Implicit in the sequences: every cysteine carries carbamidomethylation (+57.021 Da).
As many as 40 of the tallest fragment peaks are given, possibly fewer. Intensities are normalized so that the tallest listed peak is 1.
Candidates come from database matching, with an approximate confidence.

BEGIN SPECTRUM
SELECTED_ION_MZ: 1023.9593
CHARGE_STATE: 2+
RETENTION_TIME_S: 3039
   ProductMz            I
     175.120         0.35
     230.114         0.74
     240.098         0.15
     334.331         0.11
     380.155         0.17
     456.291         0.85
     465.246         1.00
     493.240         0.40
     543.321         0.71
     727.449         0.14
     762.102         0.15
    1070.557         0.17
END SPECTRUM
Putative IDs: {"[Gln->pyro-Glu]-QQAS[Phospho]LEEQNNDALSPAIR": "90%"}
PTMs: cyclisation to pyroglutamate on the N-terminus and phosphorylation on S4 | Chemical formula: C81H132N25O35P | Theoretical neutral mass: 2045.9055 Da | Intensity explained: 60% | Backbone bonds with an ion: 6 of 17 | Precursor neutral mass: 2045.904 Da
Interpreted peaks:
175.120	y1+
456.291	y4+
543.321	y5+
727.449	y7+
1070.557	y10+
240.098	b2+
380.155	b4-H3PO4+
493.240	b5-H3PO4+

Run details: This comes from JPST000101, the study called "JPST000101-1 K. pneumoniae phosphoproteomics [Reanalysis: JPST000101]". The sample originates from Klebsiella pneumoniae. Experimental condition: extract: phosphopeptide enrichment. The proteins underwent trypsin digestion. The instrument was TripleTOF 5600.